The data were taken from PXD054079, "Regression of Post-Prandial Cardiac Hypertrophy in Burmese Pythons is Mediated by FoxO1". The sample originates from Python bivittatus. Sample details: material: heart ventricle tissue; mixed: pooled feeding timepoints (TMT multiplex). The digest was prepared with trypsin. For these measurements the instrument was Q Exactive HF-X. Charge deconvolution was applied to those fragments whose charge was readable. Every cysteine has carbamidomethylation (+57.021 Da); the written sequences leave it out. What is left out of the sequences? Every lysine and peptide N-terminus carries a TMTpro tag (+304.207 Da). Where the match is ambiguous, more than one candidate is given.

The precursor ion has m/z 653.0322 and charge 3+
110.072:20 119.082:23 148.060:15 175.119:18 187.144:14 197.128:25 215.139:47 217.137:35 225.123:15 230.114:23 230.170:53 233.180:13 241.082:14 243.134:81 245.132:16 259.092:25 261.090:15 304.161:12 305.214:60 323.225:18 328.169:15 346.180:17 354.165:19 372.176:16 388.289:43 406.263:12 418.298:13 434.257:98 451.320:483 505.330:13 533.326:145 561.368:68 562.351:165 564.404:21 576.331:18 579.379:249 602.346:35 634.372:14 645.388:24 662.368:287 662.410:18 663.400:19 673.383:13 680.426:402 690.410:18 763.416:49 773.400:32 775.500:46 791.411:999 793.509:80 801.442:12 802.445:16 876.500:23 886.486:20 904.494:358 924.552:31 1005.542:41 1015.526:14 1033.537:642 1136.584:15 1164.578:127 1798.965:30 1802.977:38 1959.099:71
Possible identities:
#1 EVEELEMLTQK, near certain
Modified residues: only the fixed ones
Theoretical neutral mass: 1956.0735 Da
Intensity explained: 90%
Protein: Zyxin (ZYX, A0A9F2QBF9)
Residues: 373-383
Neutral mass: 1956.075 Da
Order not shown by the fragments: none
Peak assignments: 187.144 -> int LT-CO, 197.128 -> int LT-H2O, 215.139 -> int LT, 217.137 -> int ML-CO, 225.123 -> int EL-H2O, 230.114 -> int TQ, 241.082 -> int EE-H2O, 243.134 -> int EL, 245.132 -> int ML, 259.092 -> int EE, 261.090 -> int EM, 305.214 -> whole tag, 328.169 -> int MLT-H2O, 346.180 -> int MLT, 354.165 -> int EEL-H2O, 372.176 -> int EEL, 406.263 -> a_1, 434.257 -> b_1, 451.320 -> y_1, 505.330 -> a_2, 533.326 -> b_2, 561.368 -> y_2-H2O, 562.351 -> y_2-NH3, 579.379 -> y_2, 634.372 -> a_3, 662.368 -> b_3, 662.410 -> y_3-H2O, 663.400 -> y_3-NH3, 680.426 -> y_3, 763.416 -> a_4, 773.400 -> b_4-H2O, 775.500 -> y_4-H2O, 791.411 -> b_4, 793.509 -> y_4, 876.500 -> a_5, 886.486 -> b_5-H2O, 904.494 -> b_5, 924.552 -> y_5, 1005.542 -> a_6, 1015.526 -> b_6-H2O, 1033.537 -> b_6, 1136.584 -> a_7, 1164.578 -> b_7